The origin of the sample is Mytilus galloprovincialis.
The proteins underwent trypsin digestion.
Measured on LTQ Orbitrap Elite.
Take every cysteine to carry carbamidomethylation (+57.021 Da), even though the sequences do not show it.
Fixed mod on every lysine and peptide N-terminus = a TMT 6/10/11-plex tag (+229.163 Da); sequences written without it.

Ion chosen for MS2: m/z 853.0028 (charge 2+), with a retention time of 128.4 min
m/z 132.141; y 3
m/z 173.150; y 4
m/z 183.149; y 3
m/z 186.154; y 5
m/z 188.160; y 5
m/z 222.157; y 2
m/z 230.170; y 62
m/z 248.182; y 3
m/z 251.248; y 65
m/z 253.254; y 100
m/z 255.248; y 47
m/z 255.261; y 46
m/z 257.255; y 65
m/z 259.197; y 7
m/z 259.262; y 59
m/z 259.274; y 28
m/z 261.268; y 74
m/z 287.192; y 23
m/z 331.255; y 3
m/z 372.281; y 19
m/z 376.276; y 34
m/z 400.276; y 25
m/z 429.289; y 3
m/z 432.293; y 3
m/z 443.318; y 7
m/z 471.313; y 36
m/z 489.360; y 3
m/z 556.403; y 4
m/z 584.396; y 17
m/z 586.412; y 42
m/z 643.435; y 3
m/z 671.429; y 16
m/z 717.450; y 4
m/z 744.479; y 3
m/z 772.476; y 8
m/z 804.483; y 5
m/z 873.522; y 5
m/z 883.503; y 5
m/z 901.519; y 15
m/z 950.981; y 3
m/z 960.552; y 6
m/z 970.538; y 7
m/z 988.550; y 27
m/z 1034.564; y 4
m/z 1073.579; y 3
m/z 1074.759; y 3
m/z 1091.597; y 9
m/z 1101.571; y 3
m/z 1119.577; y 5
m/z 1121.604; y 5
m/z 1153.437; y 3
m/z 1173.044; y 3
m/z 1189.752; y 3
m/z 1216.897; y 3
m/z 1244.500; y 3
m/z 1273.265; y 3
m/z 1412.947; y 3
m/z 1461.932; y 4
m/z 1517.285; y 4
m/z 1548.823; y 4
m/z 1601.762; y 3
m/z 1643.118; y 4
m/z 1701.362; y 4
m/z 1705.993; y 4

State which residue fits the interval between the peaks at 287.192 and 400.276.
That is a gap of 113.084, so it matches leucine or isoleucine (L/I) (residue mass 113.084).

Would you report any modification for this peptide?
No, none.

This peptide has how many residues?
12 residues in total.

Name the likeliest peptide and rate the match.
GLALSTESMPIK
ID confidence: 0.99

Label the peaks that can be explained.
230.170 intact tag; 586.412 y3; 471.313 b3; 376.276 y1; 988.550 b8; 400.276 b2; 287.192 b1; 372.281 a2; 584.396 b4; 671.429 b5; 901.519 b7; 772.476 b6; 970.538 b8-H2O; 443.318 a3; 259.197 a1; 960.552 a8; 873.522 a7; 1121.604 y8; 883.503 b7-H2O; 804.483 y5; 556.403 a4; 717.450 y4; 744.479 a6; 489.360 y2; 643.435 a5; 1101.571 b9-H2O

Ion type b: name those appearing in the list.
b1, b2, b3, b4, b5, b6, b7 and b8.